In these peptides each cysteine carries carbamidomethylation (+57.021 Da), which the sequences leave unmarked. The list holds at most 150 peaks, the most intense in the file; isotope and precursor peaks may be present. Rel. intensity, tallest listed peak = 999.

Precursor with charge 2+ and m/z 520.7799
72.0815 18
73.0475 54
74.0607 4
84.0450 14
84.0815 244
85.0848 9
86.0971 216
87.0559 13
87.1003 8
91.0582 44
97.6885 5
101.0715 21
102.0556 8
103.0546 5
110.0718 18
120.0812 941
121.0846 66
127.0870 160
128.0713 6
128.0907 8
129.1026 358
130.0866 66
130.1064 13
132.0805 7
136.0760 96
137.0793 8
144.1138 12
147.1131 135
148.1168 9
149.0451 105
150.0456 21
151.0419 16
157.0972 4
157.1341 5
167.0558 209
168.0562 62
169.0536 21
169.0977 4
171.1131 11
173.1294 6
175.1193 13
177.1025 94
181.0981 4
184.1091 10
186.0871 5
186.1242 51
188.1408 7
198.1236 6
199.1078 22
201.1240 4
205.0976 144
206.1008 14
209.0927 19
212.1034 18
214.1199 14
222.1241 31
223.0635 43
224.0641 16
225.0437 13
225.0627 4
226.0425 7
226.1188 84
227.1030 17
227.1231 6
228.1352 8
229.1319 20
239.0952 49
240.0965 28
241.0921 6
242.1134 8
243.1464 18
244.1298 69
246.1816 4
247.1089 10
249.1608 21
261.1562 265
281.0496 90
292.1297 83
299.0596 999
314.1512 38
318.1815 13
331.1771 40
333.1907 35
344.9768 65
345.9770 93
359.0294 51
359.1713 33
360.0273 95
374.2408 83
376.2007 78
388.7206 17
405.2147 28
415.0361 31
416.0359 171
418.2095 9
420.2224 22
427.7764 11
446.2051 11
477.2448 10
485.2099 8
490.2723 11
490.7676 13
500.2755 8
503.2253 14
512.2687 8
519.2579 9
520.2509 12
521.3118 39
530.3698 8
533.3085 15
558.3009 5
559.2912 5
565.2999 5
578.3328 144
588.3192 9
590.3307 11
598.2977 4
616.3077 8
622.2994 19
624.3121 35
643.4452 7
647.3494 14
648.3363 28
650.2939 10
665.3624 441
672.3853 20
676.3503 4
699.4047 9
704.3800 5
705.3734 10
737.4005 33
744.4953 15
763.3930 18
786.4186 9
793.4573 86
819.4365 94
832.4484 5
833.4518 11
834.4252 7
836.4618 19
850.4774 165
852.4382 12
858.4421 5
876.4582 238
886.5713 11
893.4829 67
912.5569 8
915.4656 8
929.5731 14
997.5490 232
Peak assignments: imm. F 120.0812, y6 665.3624, y1-H2O 129.1026, y2 261.1562, imm. K-NH3 84.0815, y8-NH3 876.4582, imm. L/I 86.0971, b2 205.0976, y5 578.3328, y1 147.1131, y7-NH3 819.4365, a2 177.1025, y3 374.2408, int(SGF) 292.1297, b3 376.2007, y2-NH3 244.1298, y8 893.4829, y1-NH3 130.0866, imm. F M+1 121.0846, b3-NH3 359.1713, y6-NH3 648.3363, int(SGFI) 405.2147, int(GK[Carbamyl]) 229.1319, y7 836.4618, y2-H2O 243.1464, b5-NH3 503.2253, b2 M+1 206.1008, y6-H2O 647.3494, imm. N 87.0559, y1-H2O M+1 130.1064, int(GFI) 318.1815, b4-NH3 446.2051, b6-NH3 650.2939, imm. K-NH3 M+1 85.0848, y1 M+1 148.1168, precursor-NH3²⁺ 512.2687, int(IN) 228.1352, imm. L/I M+1 87.1003
Suggested sequence: FGK[Carbamyl]SGFINK
Assignment confidence: 85%
PTMs: carbamylation on K3 | Chemical formula: C48H73N13O13 | Monoisotopic mass: 1039.5451 Da | Share of listed intensity explained: 50% | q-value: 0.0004 | Order taken from the database: G5-F6

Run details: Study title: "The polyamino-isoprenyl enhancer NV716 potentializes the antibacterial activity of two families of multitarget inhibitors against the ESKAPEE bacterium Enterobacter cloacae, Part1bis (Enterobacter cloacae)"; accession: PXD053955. Sample from Enterobacter cloacae. Conditions of this sample: strain: ATCC 23355; material: cell lysate; extract: streptavidin enrichment of click-labelled proteins. The proteins were cleaved with trypsin. Spectra were acquired on Q Exactive Plus. These are deconvoluted peaks, so an ion of higher charge, the precursor included, can appear at its 1+ m/z.